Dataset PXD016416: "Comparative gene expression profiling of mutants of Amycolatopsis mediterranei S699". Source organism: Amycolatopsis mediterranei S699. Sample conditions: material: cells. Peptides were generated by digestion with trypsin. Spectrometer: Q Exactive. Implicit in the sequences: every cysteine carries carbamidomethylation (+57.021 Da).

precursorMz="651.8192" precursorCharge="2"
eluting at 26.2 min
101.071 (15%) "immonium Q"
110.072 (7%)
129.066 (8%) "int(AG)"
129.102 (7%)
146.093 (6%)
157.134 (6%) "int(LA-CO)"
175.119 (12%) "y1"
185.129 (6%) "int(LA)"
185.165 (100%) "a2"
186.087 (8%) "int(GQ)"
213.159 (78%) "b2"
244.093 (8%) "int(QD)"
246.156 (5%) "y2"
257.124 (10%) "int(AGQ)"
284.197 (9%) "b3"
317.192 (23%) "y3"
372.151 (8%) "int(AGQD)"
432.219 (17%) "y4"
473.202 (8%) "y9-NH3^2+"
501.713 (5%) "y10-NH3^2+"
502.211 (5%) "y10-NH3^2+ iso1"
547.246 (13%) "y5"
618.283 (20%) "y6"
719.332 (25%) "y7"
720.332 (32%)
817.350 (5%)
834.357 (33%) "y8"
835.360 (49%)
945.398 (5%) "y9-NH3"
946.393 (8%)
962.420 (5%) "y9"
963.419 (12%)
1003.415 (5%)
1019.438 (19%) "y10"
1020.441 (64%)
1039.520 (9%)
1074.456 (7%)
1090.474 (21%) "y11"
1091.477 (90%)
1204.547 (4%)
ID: VLAGQDTADDAAR 99%
Modifications: none
Formula: C52H87N17O22
Mass error: +2.1 ppm
Cleavages seen: 11 of 12
Source protein: histidine kinase (RAM_26850, A0A9R0P062)
Protein positions: 120-132
Species: Amycolatopsis mediterranei